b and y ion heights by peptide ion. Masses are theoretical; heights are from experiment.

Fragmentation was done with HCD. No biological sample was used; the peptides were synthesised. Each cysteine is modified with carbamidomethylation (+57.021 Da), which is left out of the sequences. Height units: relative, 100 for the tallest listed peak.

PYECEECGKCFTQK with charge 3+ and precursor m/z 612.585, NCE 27
147.113  23 "y(1)"
261.123  32 "b(2)"
275.171  6 "y(2)"
376.219  11 "y(3)"
390.166  15 "b(3)"
434.721  4 "y(7)^2"
514.736  12 "y(8)^2"
579.258  8 "y(9)^2"
643.779  6 "y(10)^2"
657.233  6 "b(10)^2"
679.239  6 "b(5)"
683.318  16 "y(5)"
723.794  36 "y(11)^2"
788.315  89 "y(12)^2"
811.413  5 "y(6)"
845.321  6 "b(13)^2"
868.435  11 "y(7)"
869.847  100 "y(13)^2"
1028.465  6 "y(8)"
1286.550  4 "y(10)"

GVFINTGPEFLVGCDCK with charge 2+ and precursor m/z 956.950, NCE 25
147.113  3 "y(1)"
157.097  5 "b(2)"
304.166  96 "b(3)"
307.143  16 "y(2)"
417.250  20 "b(4)"
422.170  11 "y(3)"
531.293  7 "b(5)"
582.201  9 "y(4)"
612.773  2 "y(10)^2"
632.340  16 "b(6)"
639.223  100 "y(5)"
641.284  2 "y(11)^2"
689.362  7 "b(7)"
691.808  4 "y(12)^2"
738.291  34 "y(6)"
748.829  9 "y(13)^2"
805.371  9 "y(14)^2"
851.375  19 "y(7)"
878.905  9 "y(15)^2"
915.457  2 "b(9)"
998.443  12 "y(8)"
1062.526  3 "b(10)"
1127.486  2 "y(9)"
1175.609  5 "b(11)"
1224.539  47 "y(10)"
1274.678  7 "b(12)"
1281.560  66 "y(11)"
1331.699  1 "b(13)"
1382.608  35 "y(12)"
1491.730  1 "b(14)"
1496.651  45 "y(13)"
1606.757  1 "b(15)"
1609.735  5 "y(14)"
1756.803  1 "y(15)"
1766.788  1 "b(16)"

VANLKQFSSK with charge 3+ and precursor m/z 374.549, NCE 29
147.113  40 "y(1)"
171.113  37 "b(2)"
234.145  45 "y(2)"
234.626  1 "y(4)^2"
285.156  17 "b(3)"
321.177  42 "y(3)"
362.703  19 "y(6)^2"
398.240  4 "b(4)"
419.245  38 "y(7)^2"
468.245  67 "y(4)"
476.267  51 "y(8)^2"
511.785  100 "y(9)^2"
596.304  71 "y(5)"
654.393  3 "b(6)"
724.399  99 "y(6)"
801.462  1 "b(7)"
837.483  40 "y(7)"
951.526  4 "y(8)"

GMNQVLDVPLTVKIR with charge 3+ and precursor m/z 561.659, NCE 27
175.119  2 "y(1)"
189.069  12 "b(2)"
288.203  2 "y(2)"
303.112  7 "b(3)"
308.711  2 "y(5)^2"
413.779  49 "y(7)^2"
416.298  3 "y(3)"
431.171  8 "b(4)"
463.313  23 "y(8)^2"
515.366  3 "y(4)"
520.827  26 "y(9)^2"
530.239  8 "b(5)"
577.369  100 "y(10)^2"
616.414  8 "y(5)"
626.903  55 "y(11)^2"
690.932  13 "y(12)^2"
729.498  4 "y(6)"
747.954  29 "y(13)^2"
758.350  1 "b(7)"
826.551  48 "y(7)"
857.419  1 "b(8)"
925.619  4 "y(8)"
1040.646  8 "y(9)"
1153.730  6 "y(10)"
1252.799  2 "y(11)"

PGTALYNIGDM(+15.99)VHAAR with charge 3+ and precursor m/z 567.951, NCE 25
155.081  39 "b(2)"
175.119  13 "y(1)"
227.630  12 "y(4)^2"
246.156  5 "y(2)"
256.129  34 "b(3)"
317.193  18 "y(3)"
327.166  35 "b(4)"
350.682  7 "y(6)^2"
436.706  45 "y(8)^2"
440.250  37 "b(5)"
454.252  32 "y(4)"
493.248  31 "y(9)^2"
550.269  100 "y(10)^2"
603.314  25 "b(6)"
631.801  91 "y(11)^2"
688.343  46 "y(12)^2"
717.357  23 "b(7)"
723.862  32 "y(13)^2"
728.848  8 "b(14)^2"
774.385  36 "y(14)^2"
802.896  46 "y(15)^2"
830.441  10 "b(8)"
872.404  41 "y(8)"

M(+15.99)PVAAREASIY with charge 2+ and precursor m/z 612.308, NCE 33
182.081  62 "y(1)"
245.095  28 "b(2)"
295.165  15 "y(2)"
344.164  32 "b(3)"
386.195  4 "b(7)^2"
415.201  6 "b(4)"
421.713  10 "b(8)^2"
453.234  1 "y(4)"
465.229  44 "b(9)^2"
490.264  2 "y(9)^2"
521.771  4 "b(10)^2"
538.790  7 "y(10)^2"
642.339  2 "b(6)"
738.378  10 "y(6)"
771.382  2 "b(7)"
809.415  32 "y(7)"
842.419  9 "b(8)"
880.452  100 "y(8)"
929.451  56 "b(9)"
979.521  54 "y(9)"
1042.535  15 "b(10)"
1076.573  39 "y(10)"

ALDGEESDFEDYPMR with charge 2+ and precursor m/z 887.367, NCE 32
175.119  14 "y(1)"
185.128  28 "b(2)"
300.155  13 "b(3)"
306.159  4 "y(2)"
357.177  5 "b(4)"
403.212  69 "y(3)"
486.219  5 "b(5)"
566.276  100 "y(4)"
615.262  2 "b(6)"
681.302  23 "y(5)"
702.294  1 "b(7)"
810.345  21 "y(6)"
817.321  2 "b(8)"
957.413  40 "y(7)"
964.389  1 "b(9)"
1072.440  26 "y(8)"
1159.472  57 "y(9)"
1208.459  1 "b(11)"
1288.515  45 "y(10)"
1417.558  9 "y(11)"
1474.579  20 "y(12)"
1589.606  23 "y(13)"
1702.690  1 "y(14)"

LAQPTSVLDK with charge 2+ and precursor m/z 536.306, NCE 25
147.113  4 "y(1)"
185.128  18 "b(2)"
262.140  5 "y(2)"
313.187  25 "b(3)"
331.690  1 "y(6)^2"
375.224  7 "y(3)"
380.216  5 "y(7)^2"
444.245  12 "y(8)^2"
474.292  3 "y(4)"
479.764  1 "y(9)^2"
561.324  4 "y(5)"
662.372  4 "y(6)"
759.425  100 "y(7)"
887.483  9 "y(8)"
958.520  7 "y(9)"

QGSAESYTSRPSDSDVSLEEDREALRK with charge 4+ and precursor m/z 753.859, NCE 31
147.113  1 "y(1)"
186.087  11 "b(2)"
273.119  6 "b(3)"
344.156  2 "b(4)"
386.743  14 "y(6)^2"
444.257  7 "y(7)^2"
473.199  1 "b(5)"
487.335  1 "y(4)"
508.778  4 "y(8)^2"
573.299  1 "y(9)^2"
616.378  1 "y(5)"
626.284  1 "b(12)^2"
629.841  2 "y(10)^2"
649.320  3 "y(17)^3"
673.357  6 "y(11)^2"
701.354  5 "y(18)^3"
722.891  17 "y(12)^2"
730.365  20 "y(19)^3"
764.047  40 "y(20)^3"
780.405  2 "y(13)^2"
818.402  37 "y(21)^3"
823.921  12 "y(14)^2"
847.412  100 "y(22)^3"
881.434  1 "y(15)^2"
890.427  39 "y(23)^3"
914.106  17 "y(24)^3"
943.116  18 "y(25)^3"
962.123  16 "y(26)^3"
973.477  12 "y(17)^2"

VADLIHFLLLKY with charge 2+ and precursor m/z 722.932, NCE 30
171.113  17 "b(2)"
182.081  6 "y(1)"
286.140  69 "b(3)"
310.176  88 "y(2)"
398.721  2 "b(7)^2"
399.224  37 "b(4)"
423.260  14 "y(3)"
455.263  2 "b(8)^2"
467.281  8 "y(7)^2"
512.308  19 "b(5)"
523.823  3 "y(8)^2"
580.366  6 "y(9)^2"
632.395  2 "b(11)^2"
637.879  10 "y(10)^2"
649.367  28 "b(6)"
673.398  10 "y(11)^2"
796.435  50 "b(7)"
909.519  78 "b(8)"
933.556  45 "y(7)"
1022.603  100 "b(9)"
1046.640  14 "y(8)"
1135.687  46 "b(10)"
1159.724  3 "y(9)"
1274.751  10 "y(10)"
1345.788  2 "y(11)"

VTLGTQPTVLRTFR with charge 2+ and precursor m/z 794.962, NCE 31
175.119  100 "y(1)"
201.123  35 "b(2)"
322.187  8 "y(2)"
423.235  21 "y(3)"
472.277  9 "b(5)"
495.298  36 "y(8)^2"
559.327  20 "y(9)^2"
600.335  21 "b(6)"
609.851  34 "y(10)^2"
638.362  34 "y(11)^2"
694.904  56 "y(12)^2"
745.428  50 "y(13)^2"
989.589  65 "y(8)"
1275.717  8 "y(11)"
1414.805  27 "b(13)"

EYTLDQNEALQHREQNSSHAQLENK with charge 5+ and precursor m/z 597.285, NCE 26
147.113  12 "y(1)"
261.156  32 "y(2)"
293.113  16 "b(2)"
394.161  6 "b(3)"
420.222  8 "y(7)^2"
503.282  7 "y(4)"
514.254  8 "y(13)^3"
559.940  22 "y(14)^3"
602.626  32 "y(15)^3"
631.341  8 "y(5)"
640.321  56 "y(16)^3"
664.000  79 "y(17)^3"
707.014  36 "y(18)^3"
745.028  100 "y(19)^3"
770.877  7 "y(13)^2"
787.715  18 "y(20)^3"
826.057  74 "y(21)^3"
839.406  7 "y(14)^2"